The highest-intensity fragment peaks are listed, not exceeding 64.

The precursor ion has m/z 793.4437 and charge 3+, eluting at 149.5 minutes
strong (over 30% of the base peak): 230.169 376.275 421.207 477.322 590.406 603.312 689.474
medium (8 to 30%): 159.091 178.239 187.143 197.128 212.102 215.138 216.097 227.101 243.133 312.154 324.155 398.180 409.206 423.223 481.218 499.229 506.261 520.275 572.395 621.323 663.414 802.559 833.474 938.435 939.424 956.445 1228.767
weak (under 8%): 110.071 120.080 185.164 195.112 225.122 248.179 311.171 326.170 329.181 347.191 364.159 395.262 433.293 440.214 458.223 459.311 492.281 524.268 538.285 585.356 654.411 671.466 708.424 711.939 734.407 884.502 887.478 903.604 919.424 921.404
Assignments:
* 376.275 = y1 +K(+229.16)
* 477.322 = y2 +T
* 590.406 = y3 +L
* 689.474 = y4 +V
* 802.559 = y5 +L
* 903.604 = y6 +T
* 1228.767 = y9 +PEV
* 663.414 = y10++ +P
* 711.939 = y11++ +P
* 243.133 = b2 +EI
* 458.223 = b4 +SQ
* 956.445 = b8
* 459.311 = y2-H2O
* 572.395 = y3-H2O
* 671.466 = y4-H2O
* 654.411 = y10-H2O++
* 225.122 = b2-H2O
* 312.154 = b3-H2O
* 440.214 = b4-H2O
* 938.435 = b8-H2O
* 939.424 = b8-NH3
* 215.138 = a2
* 195.112 = int. PP
* 212.102 = int. PN
* 216.097 = int. SQ
* 227.101 = int. PE
* 311.171 = int. ISQ-H2O
* 324.155 = int. PPE
* 326.170 = int. PEV
* 329.181 = int. ISQ
* 398.180 = int. PNW
* 421.207 = int. PPPE
* 423.223 = int. PPEV
* 499.229 = int. PNWT
* 520.275 = int. PPPEV
* 524.268 = int. PPEVT
* 621.323 = int. PPPEVT
* 159.091 = immonium W
* 230.169 = cleaved tag
Leading candidate: EISQPNWTPPPEVTLVLTK(+229.16) [0.99]
Elemental formula: C107[13C]4H177N24[15N]O32 | Precursor error: -0.1 ppm | Explained intensity: 78% | Backbone bonds with an ion: 11 of 18 | Taxon: Felis catus | Precursor neutral mass: 2377.309 Da

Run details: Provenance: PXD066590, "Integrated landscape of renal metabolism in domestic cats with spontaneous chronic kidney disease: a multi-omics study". Sample source (organism): Felis catus. Recorded for this sample: material: kidney cortex. The protease here was trypsin. Measurements were performed with Orbitrap Fusion Lumos as the instrument.